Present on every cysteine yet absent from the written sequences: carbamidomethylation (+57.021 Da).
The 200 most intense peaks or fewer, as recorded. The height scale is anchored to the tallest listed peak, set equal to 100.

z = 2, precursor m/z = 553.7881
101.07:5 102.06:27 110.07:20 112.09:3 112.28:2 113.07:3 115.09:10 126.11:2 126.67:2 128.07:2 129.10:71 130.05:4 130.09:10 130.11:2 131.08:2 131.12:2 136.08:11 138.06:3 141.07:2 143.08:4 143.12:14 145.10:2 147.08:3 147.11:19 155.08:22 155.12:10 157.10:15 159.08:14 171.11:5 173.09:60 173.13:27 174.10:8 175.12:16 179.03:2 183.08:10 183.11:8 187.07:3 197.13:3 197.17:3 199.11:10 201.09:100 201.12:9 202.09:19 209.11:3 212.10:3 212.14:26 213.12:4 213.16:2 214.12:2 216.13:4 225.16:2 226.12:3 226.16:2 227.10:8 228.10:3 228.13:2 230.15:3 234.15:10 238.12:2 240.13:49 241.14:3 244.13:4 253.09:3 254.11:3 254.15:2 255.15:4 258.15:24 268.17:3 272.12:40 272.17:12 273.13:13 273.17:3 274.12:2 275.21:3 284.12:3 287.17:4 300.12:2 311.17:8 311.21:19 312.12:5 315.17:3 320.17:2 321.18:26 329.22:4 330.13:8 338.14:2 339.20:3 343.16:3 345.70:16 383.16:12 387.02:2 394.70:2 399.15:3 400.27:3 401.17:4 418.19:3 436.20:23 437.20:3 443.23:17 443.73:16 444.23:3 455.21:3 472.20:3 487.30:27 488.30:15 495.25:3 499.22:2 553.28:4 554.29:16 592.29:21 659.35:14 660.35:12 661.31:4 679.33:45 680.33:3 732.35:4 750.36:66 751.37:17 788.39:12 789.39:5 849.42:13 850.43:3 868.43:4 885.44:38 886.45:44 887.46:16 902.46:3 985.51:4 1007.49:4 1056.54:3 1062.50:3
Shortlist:
1) VGTVASGVDSSK [99%]
PTMs: none; Calculated mass: 1105.5615 Da; Bonds covered: 10 of 11; Source protein: ACW-7 (acw-7, Q7S2L6); Location: 72-83; Organism: Neurospora crassa
Ions assigned:
- y1, 147.11
- y2, 234.15
- y3, 321.18
- y4, 436.20
- y6, 592.29
- y7, 679.33
- y8, 750.36
- y9, 849.42
- y11, 1007.49
- b2, 157.10
- b3, 258.15
- y1-17, 130.09
- y2-18, 216.13
- y4-18, 418.19
- y7-18, 661.31
- y8-18, 732.35
- y11-18^2+, 495.25
- b3-18, 240.13
- b4-18, 339.20
- a2, 129.10
- a3, 230.15
- internal SGV-18, 226.12
- internal SGV, 244.13
- internal GVD, 272.12
- internal VASG, 315.17
- a2 iso1, 130.11
- b3-18 iso1, 241.14
- internal GVD iso1, 273.13
- y4 iso1, 437.20
- y7 iso1, 680.33
- y8 iso1, 751.37
- y9 iso1, 850.43

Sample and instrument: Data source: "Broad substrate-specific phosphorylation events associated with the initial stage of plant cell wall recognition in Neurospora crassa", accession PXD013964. Organism: Neurospora crassa. Recorded for this sample: strain: FGSC 2489; genotype: wild type; medium: Vogel's salts, pre-grown on 2% sucrose; treatment: cellobiose; dose: 0.5%; time: 2 minute. Protease for the digest: trypsin. Spectrometer: Q Exactive.